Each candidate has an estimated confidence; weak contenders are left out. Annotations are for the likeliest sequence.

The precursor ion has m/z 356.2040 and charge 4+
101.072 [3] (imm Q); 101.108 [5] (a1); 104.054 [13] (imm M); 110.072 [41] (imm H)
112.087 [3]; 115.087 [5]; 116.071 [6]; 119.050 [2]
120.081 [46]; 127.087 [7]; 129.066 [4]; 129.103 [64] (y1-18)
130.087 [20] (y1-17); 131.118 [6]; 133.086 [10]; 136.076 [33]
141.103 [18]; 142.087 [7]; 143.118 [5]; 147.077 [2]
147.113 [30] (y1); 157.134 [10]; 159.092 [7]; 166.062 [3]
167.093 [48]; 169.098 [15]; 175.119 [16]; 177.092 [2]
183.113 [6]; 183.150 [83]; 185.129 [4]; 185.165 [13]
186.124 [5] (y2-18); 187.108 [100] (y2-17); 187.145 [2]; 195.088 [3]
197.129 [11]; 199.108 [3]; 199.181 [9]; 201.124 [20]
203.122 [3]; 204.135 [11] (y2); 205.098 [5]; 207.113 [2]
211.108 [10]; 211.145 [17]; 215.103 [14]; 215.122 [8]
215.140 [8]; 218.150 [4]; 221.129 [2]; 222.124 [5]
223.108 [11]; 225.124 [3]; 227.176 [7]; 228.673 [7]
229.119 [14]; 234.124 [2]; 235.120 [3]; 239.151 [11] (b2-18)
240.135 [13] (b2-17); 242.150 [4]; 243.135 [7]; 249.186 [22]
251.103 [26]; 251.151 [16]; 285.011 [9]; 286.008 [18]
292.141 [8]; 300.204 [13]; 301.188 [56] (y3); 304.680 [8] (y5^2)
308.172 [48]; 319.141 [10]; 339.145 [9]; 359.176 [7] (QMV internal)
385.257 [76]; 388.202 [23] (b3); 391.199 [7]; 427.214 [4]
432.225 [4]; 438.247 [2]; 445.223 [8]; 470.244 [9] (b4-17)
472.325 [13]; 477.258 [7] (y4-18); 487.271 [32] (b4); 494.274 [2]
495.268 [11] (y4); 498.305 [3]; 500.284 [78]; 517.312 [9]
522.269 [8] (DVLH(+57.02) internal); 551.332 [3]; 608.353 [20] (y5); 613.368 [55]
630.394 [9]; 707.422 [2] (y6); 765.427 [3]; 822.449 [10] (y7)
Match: KQMVIDVLH(+57.02)PGK - 75%
Neutral mass: 1420.787 Da

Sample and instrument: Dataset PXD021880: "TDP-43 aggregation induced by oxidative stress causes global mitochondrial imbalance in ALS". The sample derives from Mus musculus. The digest was prepared with trypsin. What were the spectra measured on? Q Exactive HF. Multiply charged fragments may be listed at their singly charged m/z, since the data were charge-deconvoluted.